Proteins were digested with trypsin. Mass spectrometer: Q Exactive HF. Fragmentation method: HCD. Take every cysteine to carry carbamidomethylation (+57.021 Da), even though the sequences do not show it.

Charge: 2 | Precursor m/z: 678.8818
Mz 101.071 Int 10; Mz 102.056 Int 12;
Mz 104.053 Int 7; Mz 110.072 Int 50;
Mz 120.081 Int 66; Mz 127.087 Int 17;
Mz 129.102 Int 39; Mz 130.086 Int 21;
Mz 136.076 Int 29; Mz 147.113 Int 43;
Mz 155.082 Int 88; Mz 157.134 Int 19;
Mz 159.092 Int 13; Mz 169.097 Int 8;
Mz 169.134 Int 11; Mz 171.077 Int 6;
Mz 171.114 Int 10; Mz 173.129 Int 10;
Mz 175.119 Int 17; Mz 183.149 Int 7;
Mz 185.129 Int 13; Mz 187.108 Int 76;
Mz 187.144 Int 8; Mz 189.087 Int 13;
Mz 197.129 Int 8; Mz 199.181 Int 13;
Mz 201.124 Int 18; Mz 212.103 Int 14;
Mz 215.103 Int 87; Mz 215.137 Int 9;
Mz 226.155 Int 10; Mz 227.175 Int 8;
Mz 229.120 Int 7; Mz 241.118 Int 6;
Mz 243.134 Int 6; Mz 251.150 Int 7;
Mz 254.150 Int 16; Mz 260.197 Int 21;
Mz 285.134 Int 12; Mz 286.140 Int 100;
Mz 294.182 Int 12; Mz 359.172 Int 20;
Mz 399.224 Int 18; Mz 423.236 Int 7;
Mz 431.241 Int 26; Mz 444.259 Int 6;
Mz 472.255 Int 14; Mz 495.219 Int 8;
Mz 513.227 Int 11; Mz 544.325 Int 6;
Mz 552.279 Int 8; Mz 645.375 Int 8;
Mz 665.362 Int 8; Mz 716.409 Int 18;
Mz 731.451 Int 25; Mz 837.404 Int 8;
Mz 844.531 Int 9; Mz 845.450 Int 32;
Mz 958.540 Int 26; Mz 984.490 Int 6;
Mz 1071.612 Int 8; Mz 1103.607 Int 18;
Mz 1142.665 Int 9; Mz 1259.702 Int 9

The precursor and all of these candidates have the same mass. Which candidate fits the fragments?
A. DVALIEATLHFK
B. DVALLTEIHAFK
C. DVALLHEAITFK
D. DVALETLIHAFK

A: DVALIEATLHFK. Matched ions (b and y): 13 for A, 10 for B, 10 for C and 8 for D.

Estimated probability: 99%
Peak labels:
102.056	imm(E)
110.072	imm(H)
120.081	imm(F)
129.102	y1-H2O
130.086	y1-NH3
147.113	y1
157.134	int. AL-CO
171.114	int. VA
185.129	int. AL
187.108	a2
187.144	int. TL-CO
197.129	int. TL-H2O
199.181	int. LI-CO
215.103	b2
215.137	int. TL
227.175	int. LI
243.134	int. IE
251.150	int. LH
285.134	int. HF
286.140	b3
294.182	y2
399.224	b4
423.236	int. ATLH
431.241	y3
544.325	y4
645.375	y5
716.409	y6
845.450	y7
958.540	y8
1071.612	y9
1142.665	y10